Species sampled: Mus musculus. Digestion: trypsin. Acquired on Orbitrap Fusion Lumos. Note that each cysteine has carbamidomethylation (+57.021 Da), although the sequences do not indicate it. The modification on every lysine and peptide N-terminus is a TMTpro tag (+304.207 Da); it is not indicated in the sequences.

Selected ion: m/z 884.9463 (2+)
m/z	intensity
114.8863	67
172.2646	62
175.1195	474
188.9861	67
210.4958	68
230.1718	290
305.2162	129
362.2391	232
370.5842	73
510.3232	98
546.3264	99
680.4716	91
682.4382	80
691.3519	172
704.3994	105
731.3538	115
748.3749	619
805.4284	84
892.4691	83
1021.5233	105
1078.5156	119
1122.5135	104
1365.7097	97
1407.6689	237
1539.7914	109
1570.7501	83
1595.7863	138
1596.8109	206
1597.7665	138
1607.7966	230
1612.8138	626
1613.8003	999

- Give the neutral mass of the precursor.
  From (m/z − 1.00728) × 2 we get 1767.878 Da.

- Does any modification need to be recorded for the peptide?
  No, none.

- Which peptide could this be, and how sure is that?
  GPSTGTSEGPGGAFSR
Reliability: confident, 99%

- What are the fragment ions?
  {"y1 +R": 175.1195, "y7": 691.3519, "y8 +G": 748.3749, "y12": 1122.5135, "y15 +PST": 1407.6689, "b1 +G": 362.2391, "b3 +PS": 546.3264, "b5 +TG": 704.3994, "b6 +T": 805.4284, "b7 +S": 892.4691, "b8 +E": 1021.5233, "b9 +G": 1078.5156, "y8-NH3": 731.3538, "cleaved tag": 305.2162}

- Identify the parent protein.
  WASH complex subunit 1 (Washc1, Q8VDD8), residues 435 to 450.